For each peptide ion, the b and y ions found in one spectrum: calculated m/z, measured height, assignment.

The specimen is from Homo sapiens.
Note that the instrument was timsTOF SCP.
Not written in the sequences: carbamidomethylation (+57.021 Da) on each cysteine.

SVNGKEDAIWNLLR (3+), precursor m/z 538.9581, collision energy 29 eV
288.203,35 [y_2]
301.151,13 [b_3]
351.208,32 [y_5 2+]
358.172,23 [b_4]
401.287,43 [y_3]
486.267,13 [b_5]
515.330,54 [y_4]
615.310,37 [b_6]
629.351,31 [y_10 2+]
657.862,33 [y_11 2+]
701.409,100 [y_5]
714.883,22 [y_12 2+]
730.337,18 [b_7]
801.374,22 [b_8]
814.493,23 [y_6]
885.531,6 [y_7]
914.458,25 [b_9]
1000.557,13 [y_8]

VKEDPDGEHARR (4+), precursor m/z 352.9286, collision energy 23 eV
270.162,96 [y_4 2+]
357.213,69 [b_3]
363.194,100 [y_6 2+]
402.257,51 [y_3]
420.707,89 [y_7 2+]
469.234,67 [y_8 2+]
472.240,6 [b_4]
539.316,27 [y_4]
591.268,58 [y_10 2+]
668.359,53 [y_5]
684.320,53 [b_6]
725.380,63 [y_6]

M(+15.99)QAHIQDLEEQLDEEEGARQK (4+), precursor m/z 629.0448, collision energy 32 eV
347.138,42 [b_3]
420.687,86 [b_7 2+]
473.733,51 [y_8 2+]
484.197,6 [b_4]
531.247,60 [y_9 2+]
541.750,56 [b_9 2+]
559.331,53 [y_5]
587.789,84 [y_10 2+]
597.281,31 [b_5]
606.272,100 [b_10 2+]
688.374,51 [y_6]
716.339,5 [y_12 2+]
780.860,69 [y_13 2+]
784.357,32 [b_13 2+]
817.416,28 [y_7]
837.402,28 [y_14 2+]
840.367,30 [b_7]
946.459,43 [y_8]
953.451,25 [b_8]
958.945,43 [y_16 2+]
1082.494,48 [b_9]

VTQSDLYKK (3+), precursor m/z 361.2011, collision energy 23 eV
275.208,29 [y_2]
438.271,100 [y_3]
468.245,55 [b_8 2+]
491.764,63 [y_8 2+]
551.355,86 [y_4]
666.382,39 [y_5]
753.414,42 [y_6]

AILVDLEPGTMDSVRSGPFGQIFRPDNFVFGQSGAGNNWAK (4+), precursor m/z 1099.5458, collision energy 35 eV
298.213,100 [b_3]
397.281,90 [b_4]
404.229,51 [y_3]
512.308,85 [b_5]
618.791,40 [y_12 2+]
625.392,64 [b_6]
632.315,76 [y_5]
754.435,66 [b_7]
817.395,76 [y_8]
904.427,66 [y_9]
908.509,78 [b_9]
1086.044,74 [b_21 2+]

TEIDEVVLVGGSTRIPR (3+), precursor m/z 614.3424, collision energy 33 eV
422.243,98 [y_8 2+]
459.209,60 [b_4]
528.320,17 [y_10 2+]
577.854,100 [y_11 2+]
627.388,89 [y_12 2+]
749.423,30 [y_14 2+]
805.965,80 [y_15 2+]